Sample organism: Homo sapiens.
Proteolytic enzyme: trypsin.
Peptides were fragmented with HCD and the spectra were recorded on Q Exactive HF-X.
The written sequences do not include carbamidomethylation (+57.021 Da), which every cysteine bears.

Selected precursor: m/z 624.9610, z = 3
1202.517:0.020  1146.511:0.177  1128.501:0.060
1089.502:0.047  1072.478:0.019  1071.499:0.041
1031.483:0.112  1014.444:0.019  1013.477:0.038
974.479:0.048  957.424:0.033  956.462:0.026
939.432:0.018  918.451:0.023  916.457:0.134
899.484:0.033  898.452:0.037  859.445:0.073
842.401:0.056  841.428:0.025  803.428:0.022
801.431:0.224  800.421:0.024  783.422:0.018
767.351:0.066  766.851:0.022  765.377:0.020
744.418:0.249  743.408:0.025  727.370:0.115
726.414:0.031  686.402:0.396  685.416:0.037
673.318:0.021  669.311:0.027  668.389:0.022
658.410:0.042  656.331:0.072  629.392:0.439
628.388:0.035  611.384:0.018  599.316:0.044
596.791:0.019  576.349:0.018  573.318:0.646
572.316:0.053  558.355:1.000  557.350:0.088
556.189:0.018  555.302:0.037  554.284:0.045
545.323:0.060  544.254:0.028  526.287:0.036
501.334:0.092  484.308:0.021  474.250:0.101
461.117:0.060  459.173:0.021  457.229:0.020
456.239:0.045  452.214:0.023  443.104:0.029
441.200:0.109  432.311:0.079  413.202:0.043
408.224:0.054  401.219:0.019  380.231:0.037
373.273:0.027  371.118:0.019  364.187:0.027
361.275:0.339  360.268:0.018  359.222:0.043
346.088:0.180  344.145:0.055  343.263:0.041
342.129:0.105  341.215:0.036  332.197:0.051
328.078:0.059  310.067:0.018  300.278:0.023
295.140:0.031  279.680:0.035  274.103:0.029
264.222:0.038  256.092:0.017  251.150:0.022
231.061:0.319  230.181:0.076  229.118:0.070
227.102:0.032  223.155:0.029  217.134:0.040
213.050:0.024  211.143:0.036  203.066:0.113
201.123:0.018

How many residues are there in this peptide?
It contains 17 residues.

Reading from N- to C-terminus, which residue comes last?
Lysine (K).

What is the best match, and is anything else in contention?
K(+4.03)PEDVLDDDDAGS(+79.97)APLK(+4.03) - near certain, 99%

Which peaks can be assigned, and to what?
int(DD-CO) (203.066), int(PL) (211.143), int(PE) (227.102), b4-NH3(2+) (229.118), b2 (230.181), int(DD) (231.061), y2 (264.222), y6-H3PO4(2+) (279.680), b3-H2O (341.215), int(PED) (342.129), y3-H2O (343.263), int(EDV) (344.145), int(DDD) (346.088), b3 (359.222), y3 (361.275), y7(2+) (364.187), b7(2+) (401.219), y4 (432.311), int(PEDV) (441.200), b4-H2O (456.239), int(EDVL) (457.229), int(LDDD) (459.173), int(DDDD) (461.117), b4 (474.250), y5-H3PO4 (501.334), a5 (545.323), int(PEDVL) (554.284), b5-H2O (555.302), y6-H3PO4 (558.355), b5 (573.318), y5 (599.316), y7-H3PO4 (629.392), y6 (656.331), a6 (658.410), b6-H2O (668.389), int(PEDVLD) (669.311), b6 (686.402), y7 (727.370), y8-H3PO4 (744.418), b7-H2O (783.422), b7 (801.431), y8 (842.401), y9-H3PO4 (859.445), b8-H2O (898.452), b8 (916.457), y9 (957.424), y10-H3PO4 (974.479), b9-H2O (1013.477), b9 (1031.483), y11-H3PO4 (1089.502), b10-H2O (1128.501), b10 (1146.511)

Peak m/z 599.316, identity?
For m/z 599.316, the assignment is y5: the last 5 residues (SAPLK), charge 1+.